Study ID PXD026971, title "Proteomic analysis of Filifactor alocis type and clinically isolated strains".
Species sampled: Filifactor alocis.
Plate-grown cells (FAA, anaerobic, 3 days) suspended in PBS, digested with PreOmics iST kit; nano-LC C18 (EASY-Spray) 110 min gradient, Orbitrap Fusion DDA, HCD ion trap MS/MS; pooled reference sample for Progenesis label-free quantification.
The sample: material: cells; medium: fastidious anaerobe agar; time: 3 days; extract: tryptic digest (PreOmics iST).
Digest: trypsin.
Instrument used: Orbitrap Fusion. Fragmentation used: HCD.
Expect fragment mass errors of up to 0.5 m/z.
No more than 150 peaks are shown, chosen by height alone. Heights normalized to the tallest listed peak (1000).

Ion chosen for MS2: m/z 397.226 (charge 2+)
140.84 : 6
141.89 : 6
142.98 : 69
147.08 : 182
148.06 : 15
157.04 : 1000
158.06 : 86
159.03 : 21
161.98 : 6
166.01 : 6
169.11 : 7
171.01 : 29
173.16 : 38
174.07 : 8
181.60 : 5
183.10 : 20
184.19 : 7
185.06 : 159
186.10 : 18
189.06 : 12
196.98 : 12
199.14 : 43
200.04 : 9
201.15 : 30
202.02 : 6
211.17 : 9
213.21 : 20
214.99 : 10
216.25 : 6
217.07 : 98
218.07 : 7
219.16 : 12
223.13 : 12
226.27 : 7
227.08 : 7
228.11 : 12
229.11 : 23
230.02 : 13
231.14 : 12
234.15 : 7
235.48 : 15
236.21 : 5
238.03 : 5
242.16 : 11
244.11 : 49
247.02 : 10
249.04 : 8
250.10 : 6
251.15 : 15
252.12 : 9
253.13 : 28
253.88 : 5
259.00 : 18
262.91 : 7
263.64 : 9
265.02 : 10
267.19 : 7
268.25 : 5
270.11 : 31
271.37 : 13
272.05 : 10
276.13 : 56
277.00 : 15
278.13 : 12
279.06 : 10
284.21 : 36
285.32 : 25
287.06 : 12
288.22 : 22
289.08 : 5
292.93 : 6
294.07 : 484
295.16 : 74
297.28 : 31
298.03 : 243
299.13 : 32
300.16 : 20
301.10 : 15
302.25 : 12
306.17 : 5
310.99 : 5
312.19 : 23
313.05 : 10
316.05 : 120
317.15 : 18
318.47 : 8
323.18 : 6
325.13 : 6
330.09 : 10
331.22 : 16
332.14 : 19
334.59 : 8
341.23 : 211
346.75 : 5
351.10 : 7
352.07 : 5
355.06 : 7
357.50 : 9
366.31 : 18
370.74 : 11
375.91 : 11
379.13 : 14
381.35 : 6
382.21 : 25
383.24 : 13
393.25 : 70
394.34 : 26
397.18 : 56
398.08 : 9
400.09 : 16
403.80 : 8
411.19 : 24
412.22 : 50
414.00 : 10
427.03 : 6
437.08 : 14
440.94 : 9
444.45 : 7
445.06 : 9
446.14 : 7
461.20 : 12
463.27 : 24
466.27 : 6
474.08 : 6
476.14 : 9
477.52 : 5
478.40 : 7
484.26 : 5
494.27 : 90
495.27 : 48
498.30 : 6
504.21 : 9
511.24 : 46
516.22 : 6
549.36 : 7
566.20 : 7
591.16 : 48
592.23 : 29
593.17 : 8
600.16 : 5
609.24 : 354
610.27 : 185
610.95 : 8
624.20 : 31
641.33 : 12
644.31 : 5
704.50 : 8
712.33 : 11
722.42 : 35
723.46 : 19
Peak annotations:
y1 +K	147.08
y2 +F	294.07
y3 +V	393.25
y4 +T	494.27
y5 +D	609.24
y6 +I	722.42
b2 +AI	185.06
b3 +D	300.16
y2-H2O	276.13
a2	157.04
y3 iso1	394.34
y5 iso1	610.27
y6 iso1	723.46
Best match: AIDTVFK, high, 99%
Modifications: none
Formula: C37H60N8O11
Theoretical neutral mass: 792.4382 Da
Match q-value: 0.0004
Measured neutral mass: 792.437 Da
Order not shown by the fragments: none